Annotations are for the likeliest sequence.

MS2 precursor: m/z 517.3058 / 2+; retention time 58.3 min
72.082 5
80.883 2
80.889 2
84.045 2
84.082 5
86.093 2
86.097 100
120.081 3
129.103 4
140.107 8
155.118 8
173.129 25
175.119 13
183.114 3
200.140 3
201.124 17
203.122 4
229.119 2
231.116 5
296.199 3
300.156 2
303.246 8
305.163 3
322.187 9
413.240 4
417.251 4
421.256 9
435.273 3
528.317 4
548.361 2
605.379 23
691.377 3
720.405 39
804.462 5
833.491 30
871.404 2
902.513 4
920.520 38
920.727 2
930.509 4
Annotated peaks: y1 +R (175.119), y2 +F (322.187), y3 +V (421.256), y4 +K[Propionyl] (605.379), y5 +D (720.405), y6 +L (833.491), y6^2 (417.251), y7 +S (920.520), b2 +LS (201.124), y2-NH3 (305.163), y7-H2O (902.513), b2-H2O (183.114), b3-H2O (296.199), a2 (173.129), int. LD (229.119), int. DK[Propionyl] (300.156), int. LDK[Propionyl] (413.240), immonium V (72.082), immonium L/I (86.097), immonium F (120.081)
Rank 1: LSLDK[Propionyl]VFR (probable, 90%)
Share of listed intensity explained: 81%; Backbone bonds with an ion: 7 of 7; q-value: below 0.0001; Source protein: Stomatin-like protein 2, mitochondrial (STOML2, Q9UJZ1); Precursor neutral mass: 1032.597 Da

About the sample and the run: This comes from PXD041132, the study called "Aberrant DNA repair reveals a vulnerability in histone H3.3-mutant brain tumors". Source species: Homo sapiens. Sample conditions: strain: U2OS; material: cells (histone gel bands from total extract). Protease: trypsin. Peptides were fragmented with HCD and the spectra were recorded on Q Exactive HF.